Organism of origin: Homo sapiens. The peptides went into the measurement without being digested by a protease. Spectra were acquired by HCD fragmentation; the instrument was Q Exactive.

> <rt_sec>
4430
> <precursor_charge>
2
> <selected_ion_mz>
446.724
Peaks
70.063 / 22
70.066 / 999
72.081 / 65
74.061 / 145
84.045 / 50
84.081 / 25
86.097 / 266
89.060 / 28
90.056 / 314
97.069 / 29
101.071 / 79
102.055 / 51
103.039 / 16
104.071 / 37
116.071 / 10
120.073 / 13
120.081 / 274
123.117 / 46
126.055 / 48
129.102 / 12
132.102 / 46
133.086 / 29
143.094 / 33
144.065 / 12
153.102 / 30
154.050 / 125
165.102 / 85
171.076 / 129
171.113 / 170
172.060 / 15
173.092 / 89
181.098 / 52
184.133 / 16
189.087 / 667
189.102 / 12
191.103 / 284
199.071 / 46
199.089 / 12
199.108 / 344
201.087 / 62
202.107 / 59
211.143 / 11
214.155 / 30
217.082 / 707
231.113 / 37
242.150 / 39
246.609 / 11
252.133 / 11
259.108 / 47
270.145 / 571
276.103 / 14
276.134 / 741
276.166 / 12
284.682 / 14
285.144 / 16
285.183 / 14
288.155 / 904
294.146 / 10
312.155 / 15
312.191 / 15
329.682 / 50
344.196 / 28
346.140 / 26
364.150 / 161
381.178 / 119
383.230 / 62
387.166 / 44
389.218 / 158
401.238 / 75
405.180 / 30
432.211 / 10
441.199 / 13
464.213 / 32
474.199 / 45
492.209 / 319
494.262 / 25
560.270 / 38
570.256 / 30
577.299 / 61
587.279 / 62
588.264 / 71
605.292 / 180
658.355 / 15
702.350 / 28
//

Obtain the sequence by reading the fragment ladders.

A neutral mass of 891.433 Da follows from the precursor at m/z 446.724 with charge 2+.

y ladder (C-terminus first), start = water + proton (19.018):
y1 90.056: +71.038 = A
y2 191.103: +101.047 = T
y3 288.155: +97.052 = P
y4 401.238: +113.083 = L/I
Final y -> MH+: 491.20 = residues not identified by this step

From the N-terminus, the b series, with one proton (1.007) as its origin:
b2 217.082: +216.075 = tentatively C + L/I, or D + T, or E + S, order unknown
b3 364.150: +147.068 = F
b4 492.209: +128.059 = Q
b5 605.292: +113.083 = L/I
b6 702.350: +97.058 = P
From: last b ion; to: whole peptide (MH+ - H2O); difference: 172.08 = tentatively A + T, order unknown

Combined: <gap 216.075>FQLPTA. These steps give only the mass of each gap. Each L may be isoleucine.

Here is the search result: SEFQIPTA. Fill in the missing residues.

216.075 = SE (calculated 216.075)
Its calculated mass is 891.434 Da, and the precursor gives 891.433.

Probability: 0.99
Peaks accounted for: 90.056 y1, 191.103 y2, 288.155 y3, 401.238 y4, 217.082 b2, 364.150 b3, 492.209 b4, 605.292 b5, 702.350 b6, 173.092 y2-H2O, 270.145 y3-H2O, 383.230 y4-H2O, 658.355 y6-H2O, 199.071 b2-H2O, 346.140 b3-H2O, 474.199 b4-H2O, 587.279 b5-H2O, 588.264 b5-NH3, 189.087 a2, 464.213 a4, 577.299 a5, 171.113 PT-CO internal, 181.098 PT-H2O internal, 199.108 PT internal, 211.143 IP internal, 214.155 QI-CO internal, 242.150 QI internal, 276.134 FQ internal, 312.191 IPT internal, 387.166 EFQ-H2O internal, 389.218 FQI internal, 405.180 EFQ internal, 70.066 imm. P, 74.061 imm. T, 84.045 imm. E-H2O, 86.097 imm. L/I, 101.071 imm. Q, 102.055 imm. E, 120.081 imm. F